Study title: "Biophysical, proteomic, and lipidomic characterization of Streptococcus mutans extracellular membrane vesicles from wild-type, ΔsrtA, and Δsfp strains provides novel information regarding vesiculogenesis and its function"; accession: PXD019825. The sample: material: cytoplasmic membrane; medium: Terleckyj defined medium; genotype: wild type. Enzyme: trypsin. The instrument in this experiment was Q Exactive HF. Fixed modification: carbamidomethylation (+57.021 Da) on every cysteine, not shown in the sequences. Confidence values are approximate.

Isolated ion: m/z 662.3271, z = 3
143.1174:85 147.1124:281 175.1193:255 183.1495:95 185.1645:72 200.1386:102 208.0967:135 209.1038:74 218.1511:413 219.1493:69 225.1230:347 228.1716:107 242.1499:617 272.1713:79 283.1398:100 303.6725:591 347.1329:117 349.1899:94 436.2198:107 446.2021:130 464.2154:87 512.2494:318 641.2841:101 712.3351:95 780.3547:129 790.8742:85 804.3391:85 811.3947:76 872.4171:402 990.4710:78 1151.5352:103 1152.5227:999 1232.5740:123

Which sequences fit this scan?
#1 IQYGGSVKPEN(deam)VAEYMAK (good)

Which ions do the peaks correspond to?
147.1124 [y1]; 200.1386 [y2-H2O]; 218.1511 [y2]; 225.1230 [b2-NH3]; 228.1716 [int VK]; 242.1499 [b2]; 349.1899 [y3]; 512.2494 [y4]; 641.2841 [y5]; 712.3351 [y6]; 790.8742 [y15^2+]; 811.3947 [y7]; 872.4171 [y16^2+]; 1152.5227 [y10]

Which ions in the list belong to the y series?
y1, y2, y3, y4, y5, y6, y7, y10, y15 and y16.

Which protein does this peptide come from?
Triosephosphate isomerase (tpiA, P72484), residues 209 to 226.

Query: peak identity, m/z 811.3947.
That's y7 at m/z 811.3947, in other words the last 7 residues (VAEYMAK), charge 1+.